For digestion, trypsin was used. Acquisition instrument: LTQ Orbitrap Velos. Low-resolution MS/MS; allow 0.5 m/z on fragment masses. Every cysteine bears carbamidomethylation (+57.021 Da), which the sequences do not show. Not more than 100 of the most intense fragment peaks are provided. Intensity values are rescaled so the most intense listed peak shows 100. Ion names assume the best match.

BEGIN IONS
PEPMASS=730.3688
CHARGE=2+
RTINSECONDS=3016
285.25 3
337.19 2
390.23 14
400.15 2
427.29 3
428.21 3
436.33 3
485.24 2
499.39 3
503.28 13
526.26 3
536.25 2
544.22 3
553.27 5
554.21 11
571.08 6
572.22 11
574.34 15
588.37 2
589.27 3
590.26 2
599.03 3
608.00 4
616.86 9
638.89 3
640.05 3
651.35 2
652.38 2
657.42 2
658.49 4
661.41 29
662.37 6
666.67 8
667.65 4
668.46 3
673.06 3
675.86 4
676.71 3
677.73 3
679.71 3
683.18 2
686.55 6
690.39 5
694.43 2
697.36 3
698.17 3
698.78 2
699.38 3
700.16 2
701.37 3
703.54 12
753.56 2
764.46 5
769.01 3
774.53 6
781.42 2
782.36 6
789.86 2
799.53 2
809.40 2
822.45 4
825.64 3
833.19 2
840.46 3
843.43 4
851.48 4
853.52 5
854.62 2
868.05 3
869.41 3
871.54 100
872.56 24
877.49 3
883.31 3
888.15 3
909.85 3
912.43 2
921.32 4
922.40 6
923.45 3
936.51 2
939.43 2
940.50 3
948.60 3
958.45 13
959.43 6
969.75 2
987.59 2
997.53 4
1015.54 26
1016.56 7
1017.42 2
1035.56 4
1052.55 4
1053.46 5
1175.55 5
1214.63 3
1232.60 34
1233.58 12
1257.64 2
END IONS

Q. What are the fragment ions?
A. 390.23: y4+, 503.28: y5+, 574.34: y6+, 661.41: y7+, 774.53: y8+, 871.54: y9+, 958.45: y10+, 1015.54: y11+, 1175.55: y12+, 1232.60: y13+, 616.86: y13++, 666.67: y14++, 285.25: b3+, 589.27: b6+, 853.52: y9-H2O+, 997.53: y11-H2O+, 572.22: b6-NH3+, 781.42: b8-H2O+, 782.36: b8-NH3+, 869.41: b9-NH3+, 939.43: b10-H2O+, 1052.55: b11-H2O+, 662.37: y7+ isotope, 854.62: y9-H2O+ isotope, 872.56: y9+ isotope, 959.43: y10+ isotope, 1016.56: y11+ isotope, 1233.58: y13+ isotope

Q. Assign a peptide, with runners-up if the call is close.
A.
  QVGCGSPLSALGSAR, probability 99%

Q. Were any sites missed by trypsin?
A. The peptide contains none.